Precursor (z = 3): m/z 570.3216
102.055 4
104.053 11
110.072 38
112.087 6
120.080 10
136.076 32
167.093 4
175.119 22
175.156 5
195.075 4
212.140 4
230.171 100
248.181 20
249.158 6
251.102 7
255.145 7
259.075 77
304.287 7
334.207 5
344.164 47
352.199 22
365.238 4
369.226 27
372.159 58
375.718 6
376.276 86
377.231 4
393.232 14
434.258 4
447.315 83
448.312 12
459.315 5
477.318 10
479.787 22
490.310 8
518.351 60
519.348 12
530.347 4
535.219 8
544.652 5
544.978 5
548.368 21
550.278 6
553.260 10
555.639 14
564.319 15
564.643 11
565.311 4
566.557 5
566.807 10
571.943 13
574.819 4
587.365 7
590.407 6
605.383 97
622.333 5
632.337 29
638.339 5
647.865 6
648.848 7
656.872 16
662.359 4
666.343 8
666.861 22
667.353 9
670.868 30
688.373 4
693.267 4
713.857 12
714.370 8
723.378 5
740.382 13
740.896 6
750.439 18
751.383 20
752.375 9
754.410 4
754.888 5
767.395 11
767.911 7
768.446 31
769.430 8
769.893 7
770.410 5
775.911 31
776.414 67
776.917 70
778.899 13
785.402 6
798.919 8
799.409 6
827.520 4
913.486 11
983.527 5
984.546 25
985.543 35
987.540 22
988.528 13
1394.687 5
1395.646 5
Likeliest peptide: [TMT6plex]-FGTSEMTK[TMT6plex]PPR
ID confidence: probable, 90%
Elemental formula: C70[13C]8H127N17[15N]2O21S | Calculated monoisotopic mass: 1707.9384 Da | Matched intensity: 21% | Backbone bonds with an ion: 7 of 10 | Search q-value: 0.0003 | Protein match: E3 SUMO-protein ligase RanBP2 (Ranbp2, A0A8I5YC36) | Neutral mass: 1707.943 Da
Identified fragments:
m/z 102.055: imm(E)
m/z 104.053: imm(M)
m/z 112.087: imm(R-NH3)
m/z 120.080: imm(F)
m/z 175.119: y1
m/z 230.171: intact tag
m/z 255.145: y2-NH3
m/z 352.199: y3-NH3
m/z 369.226: y3
m/z 434.258: b2
m/z 479.787: y6++
m/z 564.319: precursor-H2O+++
m/z 564.643: precursor-NH3+++
m/z 622.333: b4
m/z 638.339: y9++
m/z 662.359: b8-NH3++
m/z 666.861: y10++
m/z 670.868: b8++
m/z 751.383: b5
m/z 767.911: b10++
m/z 827.520: y5

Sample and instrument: The analysed material came from Rattus norvegicus. Sample details: material: adenohypophysis; multiplexed conditions: negative control and GnRH (gonadorelin) treated. For digestion, trypsin was used. The mass spectrometer used was Q Exactive HF, with HCD as the fragmentation method.